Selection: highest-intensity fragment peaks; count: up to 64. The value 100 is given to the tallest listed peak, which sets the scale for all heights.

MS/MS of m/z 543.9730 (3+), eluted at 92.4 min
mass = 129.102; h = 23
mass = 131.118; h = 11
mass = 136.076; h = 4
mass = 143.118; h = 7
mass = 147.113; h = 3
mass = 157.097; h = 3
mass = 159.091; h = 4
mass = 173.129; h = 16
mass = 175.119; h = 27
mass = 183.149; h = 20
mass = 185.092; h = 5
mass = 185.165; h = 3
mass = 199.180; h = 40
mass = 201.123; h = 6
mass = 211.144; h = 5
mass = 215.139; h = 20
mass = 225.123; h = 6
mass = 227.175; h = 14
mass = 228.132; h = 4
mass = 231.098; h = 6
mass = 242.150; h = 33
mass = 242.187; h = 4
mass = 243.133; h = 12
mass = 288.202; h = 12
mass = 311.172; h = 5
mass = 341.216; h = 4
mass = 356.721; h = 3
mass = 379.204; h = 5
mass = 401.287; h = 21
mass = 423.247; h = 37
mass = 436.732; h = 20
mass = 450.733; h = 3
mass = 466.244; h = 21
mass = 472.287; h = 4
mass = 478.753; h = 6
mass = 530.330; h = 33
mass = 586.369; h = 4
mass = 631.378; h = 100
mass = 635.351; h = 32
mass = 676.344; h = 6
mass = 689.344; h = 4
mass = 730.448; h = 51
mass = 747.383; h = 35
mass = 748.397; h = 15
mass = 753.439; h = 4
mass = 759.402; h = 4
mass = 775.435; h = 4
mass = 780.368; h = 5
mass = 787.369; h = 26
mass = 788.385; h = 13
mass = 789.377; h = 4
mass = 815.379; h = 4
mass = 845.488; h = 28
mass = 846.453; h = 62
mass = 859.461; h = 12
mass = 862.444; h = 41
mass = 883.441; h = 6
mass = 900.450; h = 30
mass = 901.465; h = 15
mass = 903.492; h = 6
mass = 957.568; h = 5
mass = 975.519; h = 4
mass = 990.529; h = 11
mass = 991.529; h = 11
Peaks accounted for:
| m/z | ion |
|---|---|
| 175.12 | y1 +R |
| 288.20 | y2 +I |
| 401.29 | y3 +L |
| 530.33 | y4 +E |
| 631.38 | y5 +T |
| 730.45 | y6 +V |
| 957.57 | y9 +GGI |
| 157.10 | b1 +(carb)-L |
| 787.37 | b7 |
| 900.45 | b8 +I |
| 450.73 | b8^2 |
| 356.72 | y6-18^2 |
| 883.44 | b8-17 |
| 129.10 | a1 |
| 228.13 | int. GGI |
Proposed peptide: (carb)-LKQEMGGIVTELIR
Confidence: very high, 99%
Alternative assignments: none close
Monoisotopic mass: 1628.8920 Da | Error: +3.2 ppm | Protein's organism: Homo sapiens | Order not shown by the fragments: K2-M5

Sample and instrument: organism=Homo sapiens. Conditions of this sample: strain: OVCAR3; material: exosomes from cell culture; health: epithelial ovarian cancer; method: Q Exactive LC-MS/MS. Digestion: trypsin. The technique used to fragment the peptides was HCD.